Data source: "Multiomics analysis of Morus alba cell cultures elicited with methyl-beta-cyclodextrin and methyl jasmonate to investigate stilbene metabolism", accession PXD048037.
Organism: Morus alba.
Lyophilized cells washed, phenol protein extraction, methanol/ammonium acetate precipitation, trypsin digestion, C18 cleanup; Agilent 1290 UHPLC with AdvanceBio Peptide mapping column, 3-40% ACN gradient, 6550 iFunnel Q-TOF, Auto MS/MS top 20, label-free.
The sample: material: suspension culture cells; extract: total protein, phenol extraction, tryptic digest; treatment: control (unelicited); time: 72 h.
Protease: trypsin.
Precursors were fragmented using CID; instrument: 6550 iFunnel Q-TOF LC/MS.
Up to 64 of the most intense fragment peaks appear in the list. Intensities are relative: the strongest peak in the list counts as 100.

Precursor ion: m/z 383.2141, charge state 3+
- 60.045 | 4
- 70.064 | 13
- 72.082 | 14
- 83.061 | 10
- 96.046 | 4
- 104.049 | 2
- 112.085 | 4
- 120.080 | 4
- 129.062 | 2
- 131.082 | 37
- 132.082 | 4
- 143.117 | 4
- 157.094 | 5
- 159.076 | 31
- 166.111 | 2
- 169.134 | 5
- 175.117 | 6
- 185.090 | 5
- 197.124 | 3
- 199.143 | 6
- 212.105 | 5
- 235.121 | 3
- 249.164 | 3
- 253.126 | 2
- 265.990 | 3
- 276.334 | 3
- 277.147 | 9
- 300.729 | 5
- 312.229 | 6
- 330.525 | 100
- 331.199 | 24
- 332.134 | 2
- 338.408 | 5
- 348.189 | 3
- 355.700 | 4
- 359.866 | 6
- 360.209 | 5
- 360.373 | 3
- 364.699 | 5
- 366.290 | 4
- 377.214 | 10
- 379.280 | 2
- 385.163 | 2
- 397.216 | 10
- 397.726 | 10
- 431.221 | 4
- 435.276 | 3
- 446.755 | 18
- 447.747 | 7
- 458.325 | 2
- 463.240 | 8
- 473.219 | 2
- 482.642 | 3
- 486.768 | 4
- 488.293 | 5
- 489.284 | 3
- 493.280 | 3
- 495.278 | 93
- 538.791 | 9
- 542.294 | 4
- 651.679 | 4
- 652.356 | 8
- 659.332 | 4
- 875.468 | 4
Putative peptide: ASPVSFLDRR
Confidence: 99%
Molecular formula: C50H82N16O15; Precursor error: +5.1 ppm; Explained intensity: 48%; Bonds covered: 6 of 9; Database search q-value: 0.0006; Protein match: diaminopimelate epimerase (L484_008907, W9REY5)
Assigned peaks: 175.117 y1, 166.111 y2++, 397.216 y6++, 446.755 y7++, 495.278 y8++, 538.791 y9++, 159.076 b2, 542.294 y4-NH3, 875.468 y7-NH3, 486.768 y8-NH3++, 131.082 a2, 377.214 prec-H2O+++, 157.094 internal-SP-CO, 185.090 internal-SP, 348.189 internal-SFL, 659.332 internal-PVSFLD, 60.045 imm S, 70.064 imm P, 72.082 imm V, 112.085 imm R-NH3, 120.080 imm F